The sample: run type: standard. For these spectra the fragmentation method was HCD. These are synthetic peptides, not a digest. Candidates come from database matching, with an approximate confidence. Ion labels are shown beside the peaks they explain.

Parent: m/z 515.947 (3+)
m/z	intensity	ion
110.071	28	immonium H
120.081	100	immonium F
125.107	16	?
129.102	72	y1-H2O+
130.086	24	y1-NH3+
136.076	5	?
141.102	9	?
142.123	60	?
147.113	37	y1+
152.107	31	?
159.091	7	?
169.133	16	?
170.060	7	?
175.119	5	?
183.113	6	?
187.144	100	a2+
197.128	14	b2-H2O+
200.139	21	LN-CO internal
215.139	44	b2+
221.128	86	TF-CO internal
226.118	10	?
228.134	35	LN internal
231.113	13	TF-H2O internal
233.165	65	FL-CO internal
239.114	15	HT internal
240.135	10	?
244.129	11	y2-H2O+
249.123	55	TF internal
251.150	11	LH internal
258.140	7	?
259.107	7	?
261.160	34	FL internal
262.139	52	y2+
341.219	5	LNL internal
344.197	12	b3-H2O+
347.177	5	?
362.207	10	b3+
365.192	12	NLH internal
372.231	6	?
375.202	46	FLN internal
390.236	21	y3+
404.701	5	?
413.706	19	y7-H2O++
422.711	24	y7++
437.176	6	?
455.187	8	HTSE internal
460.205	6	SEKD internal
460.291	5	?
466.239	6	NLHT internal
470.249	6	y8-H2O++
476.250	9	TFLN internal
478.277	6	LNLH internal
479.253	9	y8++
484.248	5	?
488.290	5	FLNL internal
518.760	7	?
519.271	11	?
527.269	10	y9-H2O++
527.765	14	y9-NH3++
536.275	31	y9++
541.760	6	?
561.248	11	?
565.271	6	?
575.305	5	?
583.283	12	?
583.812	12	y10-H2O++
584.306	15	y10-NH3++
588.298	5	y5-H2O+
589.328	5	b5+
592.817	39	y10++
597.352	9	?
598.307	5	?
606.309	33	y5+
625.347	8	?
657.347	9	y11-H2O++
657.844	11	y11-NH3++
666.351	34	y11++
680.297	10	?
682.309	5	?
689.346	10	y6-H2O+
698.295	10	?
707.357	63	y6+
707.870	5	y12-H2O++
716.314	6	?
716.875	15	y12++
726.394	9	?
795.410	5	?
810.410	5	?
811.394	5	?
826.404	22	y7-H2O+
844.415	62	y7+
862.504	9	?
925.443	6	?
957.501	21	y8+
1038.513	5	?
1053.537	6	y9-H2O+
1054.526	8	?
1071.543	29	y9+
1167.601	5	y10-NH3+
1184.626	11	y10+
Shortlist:
1. LTFLNLHTSEKDK - 99%
PTMs: none
Calculated mass: 1544.8199 Da
Intensity explained: 79%
Measured neutral mass: 1544.819 Da